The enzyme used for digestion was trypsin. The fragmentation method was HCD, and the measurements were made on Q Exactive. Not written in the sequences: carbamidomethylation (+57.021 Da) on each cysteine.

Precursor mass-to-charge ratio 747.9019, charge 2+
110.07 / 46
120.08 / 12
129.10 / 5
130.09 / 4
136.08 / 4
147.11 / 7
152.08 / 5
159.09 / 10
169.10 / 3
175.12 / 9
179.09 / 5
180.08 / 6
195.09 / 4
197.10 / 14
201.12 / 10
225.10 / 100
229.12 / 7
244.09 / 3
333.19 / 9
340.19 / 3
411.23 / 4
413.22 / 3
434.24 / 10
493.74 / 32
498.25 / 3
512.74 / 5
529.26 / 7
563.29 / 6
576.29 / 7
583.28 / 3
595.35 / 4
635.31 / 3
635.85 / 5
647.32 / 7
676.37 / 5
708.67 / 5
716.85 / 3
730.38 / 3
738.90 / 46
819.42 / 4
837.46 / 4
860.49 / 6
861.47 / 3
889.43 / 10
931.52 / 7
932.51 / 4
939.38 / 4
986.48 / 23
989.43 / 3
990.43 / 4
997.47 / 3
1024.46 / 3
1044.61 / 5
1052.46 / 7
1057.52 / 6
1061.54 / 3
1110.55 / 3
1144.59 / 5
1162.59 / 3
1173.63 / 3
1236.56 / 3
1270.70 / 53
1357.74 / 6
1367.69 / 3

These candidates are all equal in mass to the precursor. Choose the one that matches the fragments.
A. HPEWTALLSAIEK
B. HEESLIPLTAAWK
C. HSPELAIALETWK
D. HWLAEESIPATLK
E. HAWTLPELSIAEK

Result: C, HSPELAIALETWK. Number of matched b and y ions: 2 for A, 4 for B, 18 for C, 2 for D and 2 for E.

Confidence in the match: 0.99
Peaks accounted for:
mz,ion
110.07,H immonium
129.10,y(1)-H2O
130.09,y(1)-NH3
147.11,y(1)
159.09,W immonium
197.10,a(2)
225.10,b(2)
333.19,y(2)
340.19,internal PEL
411.23,internal PELA
434.24,y(3)
563.29,y(4)
595.35,internal PELAIA
635.31,b(6)
635.85,y(11)^2
676.37,y(5)
730.38,b(7)-H2O
738.90,precursor-H2O^2
819.42,b(8)
860.49,y(7)
931.52,y(8)
932.51,b(9)
1044.61,y(9)
1061.54,b(10)
1144.59,b(11)-H2O
1162.59,b(11)
1173.63,y(10)
1270.70,y(11)
1357.74,y(12)